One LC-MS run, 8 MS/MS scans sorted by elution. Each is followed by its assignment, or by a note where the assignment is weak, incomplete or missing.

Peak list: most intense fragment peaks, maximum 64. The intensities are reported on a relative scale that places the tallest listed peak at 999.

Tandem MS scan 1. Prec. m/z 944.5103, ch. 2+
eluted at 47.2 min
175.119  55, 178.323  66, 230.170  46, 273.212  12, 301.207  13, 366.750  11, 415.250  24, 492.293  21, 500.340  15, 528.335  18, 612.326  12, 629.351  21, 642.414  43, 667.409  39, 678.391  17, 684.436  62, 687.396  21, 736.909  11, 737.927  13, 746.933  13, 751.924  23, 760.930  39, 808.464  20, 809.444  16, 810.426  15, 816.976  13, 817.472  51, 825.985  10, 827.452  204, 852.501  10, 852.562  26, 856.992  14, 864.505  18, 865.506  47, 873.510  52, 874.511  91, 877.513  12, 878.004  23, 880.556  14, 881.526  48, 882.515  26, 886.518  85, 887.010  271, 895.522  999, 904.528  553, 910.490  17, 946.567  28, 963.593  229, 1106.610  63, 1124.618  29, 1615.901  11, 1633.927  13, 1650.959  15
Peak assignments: 175.119 -> y1, 492.293 -> y4, 629.351 -> y5, 827.452 -> y7, 301.207 -> b1, 415.250 -> b2, 528.335 -> b3, 684.436 -> b4, 880.556 -> b6, 612.326 -> y5-NH3, 809.444 -> y7-H2O, 810.426 -> y7-NH3, 910.490 -> y8-H3PO4, 1106.610 -> y10-H3PO4, 667.409 -> b4-NH3, 963.593 -> b7-H3PO4, 678.391 -> b11-H3PO4++, 751.924 -> b12-H3PO4++, 808.464 -> b13-H3PO4++, 273.212 -> a1, 500.340 -> a3, 852.562 -> a6, 895.522 -> precursor-H3PO4++, 230.170 -> cleaved tag
Top hit: [TMT6plex]-ANLRPVT[Phospho]PTHGFLR
Confidence in the match: 99%

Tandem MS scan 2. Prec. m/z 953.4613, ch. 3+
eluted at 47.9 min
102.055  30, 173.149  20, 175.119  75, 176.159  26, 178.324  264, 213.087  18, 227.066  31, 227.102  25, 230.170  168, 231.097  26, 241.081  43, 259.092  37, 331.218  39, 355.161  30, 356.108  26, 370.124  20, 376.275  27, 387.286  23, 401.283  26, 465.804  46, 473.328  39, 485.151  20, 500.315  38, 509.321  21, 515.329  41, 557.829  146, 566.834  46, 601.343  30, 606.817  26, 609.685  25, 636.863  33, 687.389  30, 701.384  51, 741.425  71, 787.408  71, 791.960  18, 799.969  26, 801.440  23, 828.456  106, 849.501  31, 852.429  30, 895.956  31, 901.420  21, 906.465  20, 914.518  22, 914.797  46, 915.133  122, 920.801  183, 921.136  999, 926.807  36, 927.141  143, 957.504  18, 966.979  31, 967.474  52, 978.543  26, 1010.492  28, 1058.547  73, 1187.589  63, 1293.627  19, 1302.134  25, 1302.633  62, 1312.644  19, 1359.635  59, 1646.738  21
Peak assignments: 175.119 -> y1, 515.329 -> y4, 741.425 -> y6, 828.456 -> y7, 957.504 -> y8, 1058.547 -> y9, 1187.589 -> y10, 1359.635 -> y12, 1646.738 -> y15, 331.218 -> b1, 401.283 -> b3++, 465.804 -> b4++, 606.817 -> b6++, 500.315 -> b5-H3PO4++, 557.829 -> b6-H3PO4++, 601.343 -> b7-H3PO4++, 636.863 -> b8-H3PO4++, 701.384 -> b9-H3PO4++, 787.408 -> b11-H3PO4++, 966.979 -> b14-H3PO4++, 1010.492 -> b15-H3PO4++, 920.801 -> precursor-H3PO4+++, 355.161 -> PEQ internal, 102.055 -> imm E, 230.170 -> cleaved tag, 967.474 -> b14-H3PO4++ iso1
Top hit: [TMT6plex]-TLK[TMT6plex]ES[Phospho]DSAEGDETESPEQLVR
Confidence in the match: 95%

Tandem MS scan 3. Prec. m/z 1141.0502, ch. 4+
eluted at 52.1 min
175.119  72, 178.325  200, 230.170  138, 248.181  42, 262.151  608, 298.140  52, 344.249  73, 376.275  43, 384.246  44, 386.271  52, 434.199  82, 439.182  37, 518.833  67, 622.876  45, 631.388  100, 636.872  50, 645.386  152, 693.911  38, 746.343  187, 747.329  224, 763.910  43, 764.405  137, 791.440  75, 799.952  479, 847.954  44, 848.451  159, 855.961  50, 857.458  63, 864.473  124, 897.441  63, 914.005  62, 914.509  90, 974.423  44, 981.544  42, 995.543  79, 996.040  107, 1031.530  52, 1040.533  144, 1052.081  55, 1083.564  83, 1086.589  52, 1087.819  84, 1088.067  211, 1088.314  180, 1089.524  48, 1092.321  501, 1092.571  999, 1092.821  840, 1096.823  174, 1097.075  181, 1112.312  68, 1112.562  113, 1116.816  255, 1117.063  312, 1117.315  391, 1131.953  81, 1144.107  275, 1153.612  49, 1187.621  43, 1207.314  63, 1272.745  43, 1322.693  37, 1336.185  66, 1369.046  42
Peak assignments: 175.119 -> y1, 262.151 -> y2, 434.199 -> y4, 746.343 -> y7, 386.271 -> b1, 384.246 -> b5++, 645.386 -> b11++, 693.911 -> b12++, 799.952 -> b14++, 864.473 -> b15++, 914.005 -> b16++, 995.543 -> b17++, 1052.081 -> b18++, 763.910 -> y13-H3PO4++, 847.954 -> y15-H3PO4++, 1272.745 -> b11-NH3, 636.872 -> b11-NH3++, 791.440 -> b14-NH3++, 855.961 -> b15-NH3++, 1086.589 -> b19-H3PO4++, 1144.107 -> b20-H3PO4++, 1187.621 -> b21-H3PO4++, 1336.185 -> b24-H3PO4++, 298.140 -> PAE internal, 439.182 -> PPDE internal, 230.170 -> cleaved tag, 914.509 -> b16++ iso1, 996.040 -> b17++ iso1
Top hit: [TMT6plex]-RGPARPSLPGAPPDEVYLS[Phospho]DSPAEPAPVK[TMT6plex]TGS[Phospho]PSQGDSR
Confidence in the match: 65%
Next best: [TMT6plex]-RGPARPSLPGAPPDEVYLSDS[Phospho]PAEPAPVK[TMT6plex]TGS[Phospho]PSQGDSR (15%); [TMT6plex]-RGPARPSLPGAPPDEVYLS[Phospho]DSPAEPAPVK[TMT6plex]T[Phospho]GSPSQGDSR (5%); something unlisted (15%)

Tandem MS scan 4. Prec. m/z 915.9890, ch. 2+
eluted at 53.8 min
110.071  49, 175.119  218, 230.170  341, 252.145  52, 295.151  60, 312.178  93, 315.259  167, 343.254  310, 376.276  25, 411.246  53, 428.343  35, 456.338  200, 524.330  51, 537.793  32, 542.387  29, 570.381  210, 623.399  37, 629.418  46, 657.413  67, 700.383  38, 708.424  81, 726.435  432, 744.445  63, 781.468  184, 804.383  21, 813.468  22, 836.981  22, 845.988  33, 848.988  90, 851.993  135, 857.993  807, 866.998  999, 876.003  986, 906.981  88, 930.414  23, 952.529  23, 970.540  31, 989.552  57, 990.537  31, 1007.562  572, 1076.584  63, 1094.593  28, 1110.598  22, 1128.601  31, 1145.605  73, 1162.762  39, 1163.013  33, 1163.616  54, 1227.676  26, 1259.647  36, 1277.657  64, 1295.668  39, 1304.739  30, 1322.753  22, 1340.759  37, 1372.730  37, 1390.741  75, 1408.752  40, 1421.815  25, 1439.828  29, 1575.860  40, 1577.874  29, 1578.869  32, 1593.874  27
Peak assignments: 175.119 -> y1, 312.178 -> y2, 411.246 -> y3, 524.330 -> y4, 623.399 -> y5, 781.468 -> y7, 1007.562 -> y9, 343.254 -> b1, 456.338 -> b2, 570.381 -> b3, 657.413 -> b4, 295.151 -> y2-NH3, 989.552 -> y9-H2O, 990.537 -> y9-NH3, 1076.584 -> y10-H3PO4, 1163.616 -> y11-H3PO4, 1277.657 -> y12-H3PO4, 1390.741 -> y13-H3PO4, 726.435 -> b5-H3PO4, 952.529 -> b7-H3PO4, 1110.598 -> b9-H3PO4, 1322.753 -> b11-H3PO4, 1421.815 -> b12-H3PO4, 315.259 -> a1, 428.343 -> a2, 542.387 -> a3, 629.418 -> a4, 866.998 -> precursor-H3PO4++, 906.981 -> precursor-H2O++, 110.071 -> imm H, 230.170 -> cleaved tag
Top hit: [TMT6plex]-LLNSS[Phospho]PEGTVLVHR
Confidence in the match: 98%

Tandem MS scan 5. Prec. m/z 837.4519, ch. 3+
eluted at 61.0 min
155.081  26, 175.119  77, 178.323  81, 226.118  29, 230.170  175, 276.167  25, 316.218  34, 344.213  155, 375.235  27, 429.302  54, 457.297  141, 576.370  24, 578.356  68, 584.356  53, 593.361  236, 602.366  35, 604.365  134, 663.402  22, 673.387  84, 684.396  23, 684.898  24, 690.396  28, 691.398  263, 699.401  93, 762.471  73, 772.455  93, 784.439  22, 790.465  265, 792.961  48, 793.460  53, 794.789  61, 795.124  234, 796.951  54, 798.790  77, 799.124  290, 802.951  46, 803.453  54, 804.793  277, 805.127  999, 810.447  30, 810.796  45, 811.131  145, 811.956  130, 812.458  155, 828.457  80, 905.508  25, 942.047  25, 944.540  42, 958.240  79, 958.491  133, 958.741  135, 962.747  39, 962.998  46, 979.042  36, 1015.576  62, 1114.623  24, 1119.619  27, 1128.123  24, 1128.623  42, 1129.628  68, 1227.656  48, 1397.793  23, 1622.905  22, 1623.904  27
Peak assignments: 175.119 -> y1, 276.167 -> y2, 375.235 -> y3, 344.213 -> b1, 457.297 -> b2, 604.365 -> b3, 691.398 -> b4, 790.465 -> b5, 944.540 -> b7, 1015.576 -> b8, 1227.656 -> b10, 792.961 -> b11++, 828.457 -> y8-H3PO4, 593.361 -> y9-H3PO4++, 1397.793 -> y11-H3PO4, 699.401 -> y11-H3PO4++, 1622.905 -> y14-H3PO4, 811.956 -> y14-H3PO4++, 673.387 -> b4-H2O, 772.455 -> b5-H2O, 316.218 -> a1, 429.302 -> a2, 576.370 -> a3, 663.402 -> a4, 762.471 -> a5, 804.793 -> precursor-H3PO4+++, 155.081 -> PG internal, 226.118 -> PGA internal, 230.170 -> cleaved tag, 793.460 -> b11++ iso1, 812.458 -> y14-H3PO4++ iso1, 1623.904 -> y14-H3PO4 iso1
Top hit: [TMT6plex]-NLFSVPGAPDK[TMT6plex]PTVS[Phospho]SVTR
Confidence in the match: 40%
Next best: [TMT6plex]-NLFSVPGAPDK[TMT6plex]PTVSS[Phospho]VTR (35%); [TMT6plex]-NLFSVPGAPDK[TMT6plex]PT[Phospho]VSSVTR (25%)

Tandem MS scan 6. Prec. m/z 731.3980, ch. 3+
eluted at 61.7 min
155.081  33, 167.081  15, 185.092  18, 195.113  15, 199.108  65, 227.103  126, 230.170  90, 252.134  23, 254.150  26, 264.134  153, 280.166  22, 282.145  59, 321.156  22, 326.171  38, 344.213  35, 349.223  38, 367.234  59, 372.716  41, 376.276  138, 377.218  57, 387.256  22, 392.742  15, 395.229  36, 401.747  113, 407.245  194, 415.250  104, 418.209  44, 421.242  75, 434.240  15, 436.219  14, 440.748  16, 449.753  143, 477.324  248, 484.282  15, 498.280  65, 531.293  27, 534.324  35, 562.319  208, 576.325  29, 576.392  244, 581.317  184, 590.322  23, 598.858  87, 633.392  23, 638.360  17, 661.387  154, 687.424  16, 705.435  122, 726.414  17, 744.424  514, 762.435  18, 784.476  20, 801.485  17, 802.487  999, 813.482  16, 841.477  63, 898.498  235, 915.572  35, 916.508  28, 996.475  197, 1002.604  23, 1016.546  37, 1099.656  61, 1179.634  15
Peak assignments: 376.276 -> y1, 477.324 -> y2, 576.392 -> y3, 705.435 -> y4, 802.487 -> y5, 401.747 -> y5++, 915.572 -> y6, 1002.604 -> y7, 1099.656 -> y8, 598.858 -> y9++, 344.213 -> b1, 415.250 -> b2, 562.319 -> b3, 661.387 -> b4, 996.475 -> b7, 687.424 -> y4-H2O, 784.476 -> y5-H2O, 392.742 -> y5-H2O++, 744.424 -> b5-H3PO4, 841.477 -> b6-H3PO4, 898.498 -> b7-H3PO4, 1179.634 -> b10-H3PO4, 387.256 -> a2, 534.324 -> a3, 633.392 -> a4, 155.081 -> PG internal, 167.081 -> PS-H2O internal, 185.092 -> PS internal, 195.113 -> PP internal, 199.108 -> PE-CO internal, 227.103 -> PE internal, 252.134 -> PGP internal, 264.134 -> PPS-H2O internal, 282.145 -> PPS internal, 326.171 -> PEV internal, 395.229 -> PPSI internal, 436.219 -> PGPPS internal, 230.170 -> cleaved tag
Top hit: [TMT6plex]-NAFVT[Phospho]PGPPSIPEVTK[TMT6plex]
Confidence in the match: 99%

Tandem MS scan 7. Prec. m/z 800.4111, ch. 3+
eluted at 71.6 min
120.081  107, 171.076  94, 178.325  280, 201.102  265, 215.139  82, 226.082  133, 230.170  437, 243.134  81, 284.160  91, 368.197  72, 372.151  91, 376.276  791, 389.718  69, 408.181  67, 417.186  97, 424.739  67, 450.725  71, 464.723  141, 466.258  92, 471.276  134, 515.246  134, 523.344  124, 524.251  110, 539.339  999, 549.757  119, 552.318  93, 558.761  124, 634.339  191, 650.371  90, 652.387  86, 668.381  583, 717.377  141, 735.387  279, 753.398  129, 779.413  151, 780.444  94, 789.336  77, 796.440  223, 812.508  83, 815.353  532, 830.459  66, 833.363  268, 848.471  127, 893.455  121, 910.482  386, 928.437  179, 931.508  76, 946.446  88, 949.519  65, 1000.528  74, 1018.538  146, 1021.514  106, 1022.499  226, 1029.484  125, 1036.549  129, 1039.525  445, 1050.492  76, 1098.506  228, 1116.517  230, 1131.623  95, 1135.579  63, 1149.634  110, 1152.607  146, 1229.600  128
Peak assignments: 376.276 -> y1, 539.339 -> y2, 668.381 -> y3, 796.440 -> y4, 910.482 -> y5, 1039.525 -> y6, 1152.607 -> y7, 833.363 -> b5, 946.446 -> b6, 650.371 -> y3-H2O, 779.413 -> y4-NH3, 389.718 -> y4-H2O++, 893.455 -> y5-NH3, 1021.514 -> y6-H2O, 1022.499 -> y6-NH3, 1135.579 -> y7-NH3, 471.276 -> b3-H3PO4, 634.339 -> b4-H3PO4, 735.387 -> b5-H3PO4, 815.353 -> b5-H2O, 848.471 -> b6-H3PO4, 928.437 -> b6-H2O, 949.519 -> b7-H3PO4, 1029.484 -> b7-H2O, 1036.549 -> b8-H3PO4, 1116.517 -> b8-H2O, 1149.634 -> b9-H3PO4, 1229.600 -> b9-H2O, 215.139 -> TI internal, 243.134 -> IE internal, 372.151 -> ENQ internal, 230.170 -> cleaved tag
Top hit: [TMT6plex]-ATS[Phospho]YTITSLIENQEYK[TMT6plex]
Confidence in the match: 70%
Next best: [TMT6plex]-AT[Phospho]SYTITSLIENQEYK[TMT6plex] (25%)

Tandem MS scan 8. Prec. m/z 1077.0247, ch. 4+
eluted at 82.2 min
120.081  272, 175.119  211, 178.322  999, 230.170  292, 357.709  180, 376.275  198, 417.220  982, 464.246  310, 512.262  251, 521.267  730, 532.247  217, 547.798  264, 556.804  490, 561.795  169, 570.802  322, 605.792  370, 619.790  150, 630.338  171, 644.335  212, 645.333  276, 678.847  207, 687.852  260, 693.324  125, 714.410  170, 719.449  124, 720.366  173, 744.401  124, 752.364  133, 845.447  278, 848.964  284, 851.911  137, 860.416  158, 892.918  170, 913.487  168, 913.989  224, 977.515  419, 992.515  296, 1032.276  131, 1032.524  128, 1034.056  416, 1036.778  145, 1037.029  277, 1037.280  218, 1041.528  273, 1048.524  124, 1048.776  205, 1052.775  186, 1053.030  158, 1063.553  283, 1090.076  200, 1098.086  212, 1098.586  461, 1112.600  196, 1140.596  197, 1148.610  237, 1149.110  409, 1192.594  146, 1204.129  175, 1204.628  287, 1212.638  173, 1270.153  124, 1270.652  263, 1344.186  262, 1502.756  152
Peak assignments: 175.119 -> y1, 417.220 -> y3, 532.247 -> y4, 645.333 -> y5, 744.401 -> y6, 845.447 -> y7, 992.515 -> y8, 1063.553 -> y9, 1192.594 -> y10, 848.964 -> y12++, 913.487 -> y13++, 977.515 -> y14++, 1034.056 -> y15++, 1098.086 -> y16++, 1148.610 -> y17++, 1212.638 -> y18++, 1270.153 -> y19++, 714.410 -> b5, 357.709 -> b5++, 619.790 -> b10++, 693.324 -> b11++, 1204.129 -> y18-NH3++, 464.246 -> b8-H3PO4++, 1041.528 -> b9-H3PO4, 521.267 -> b9-H3PO4++, 1140.596 -> b10-H3PO4, 570.802 -> b10-H3PO4++, 644.335 -> b11-H3PO4++, 687.852 -> b12-H3PO4++, 120.081 -> imm F, 230.170 -> cleaved tag, 913.989 -> y13++ iso1, 1098.586 -> y16++ iso1, 1149.110 -> y17++ iso1, 1204.628 -> y18-NH3++ iso1, 1270.652 -> y19++ iso1
Top hit: [TMT6plex]-RAGAEGSS[Phospho]NVFSM[Oxidation]FDQTQIQEFK[TMT6plex]EAFTVIDQNR
Confidence in the match: 55%
Next best: [TMT6plex]-RAGAEGS[Phospho]SNVFSM[Oxidation]FDQTQIQEFK[TMT6plex]EAFTVIDQNR (45%)

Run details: The analysed material came from Mus musculus. The sample: strain: C57BL/6J; material: quadriceps muscle; extract: TiO2 phosphopeptide enrichment (acetyl-lysine flow-through); sex: male; mixed groups: young, aged, aged + Corylin, pooled reference. Digestion: trypsin. Instrument = Orbitrap Fusion Lumos.